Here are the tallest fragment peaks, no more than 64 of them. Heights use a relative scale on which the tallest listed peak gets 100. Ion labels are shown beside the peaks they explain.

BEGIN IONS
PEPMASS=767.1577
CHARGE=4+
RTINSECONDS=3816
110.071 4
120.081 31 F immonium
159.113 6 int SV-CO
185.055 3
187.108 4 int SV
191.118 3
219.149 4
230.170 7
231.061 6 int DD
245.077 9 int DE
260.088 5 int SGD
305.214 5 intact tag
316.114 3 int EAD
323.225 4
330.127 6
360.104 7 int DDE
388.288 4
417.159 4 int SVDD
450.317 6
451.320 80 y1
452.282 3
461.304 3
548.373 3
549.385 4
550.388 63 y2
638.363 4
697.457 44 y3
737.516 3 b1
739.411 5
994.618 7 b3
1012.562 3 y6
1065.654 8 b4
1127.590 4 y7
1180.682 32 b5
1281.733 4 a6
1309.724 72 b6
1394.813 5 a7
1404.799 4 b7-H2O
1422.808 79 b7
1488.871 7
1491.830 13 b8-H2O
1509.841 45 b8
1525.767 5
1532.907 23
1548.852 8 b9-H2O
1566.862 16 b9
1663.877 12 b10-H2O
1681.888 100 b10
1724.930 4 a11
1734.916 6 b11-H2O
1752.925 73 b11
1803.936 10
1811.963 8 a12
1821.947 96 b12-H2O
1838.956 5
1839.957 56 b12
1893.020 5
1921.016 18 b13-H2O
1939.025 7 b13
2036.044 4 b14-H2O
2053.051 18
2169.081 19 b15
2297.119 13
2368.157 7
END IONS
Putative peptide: (tmtpro)-K(tmtpro)QEADELSGDASVDDEAFVK(tmtpro)
ID confidence: confident, 99%
PTMs: a TMTpro tag on the N-terminus, a TMTpro tag on K1 and a TMTpro tag on K20 | Calculated mass: 3064.6022 Da | Intensity explained: 86% | Bonds covered: 17 of 19 | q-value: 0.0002 | Neutral mass: 3064.602 Da | Order taken from the database: Q2-E3, E16-A17

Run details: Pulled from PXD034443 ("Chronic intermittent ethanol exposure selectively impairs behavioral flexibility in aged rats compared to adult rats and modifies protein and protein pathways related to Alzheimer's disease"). The sample is from Rattus norvegicus. Sample details: material: hippocampus; time: young adult (8 weeks old at start); tmt mix: ethanol gavage and water gavage rats; fraction: 16. Digested with trypsin. Which instrument? Q Exactive HF.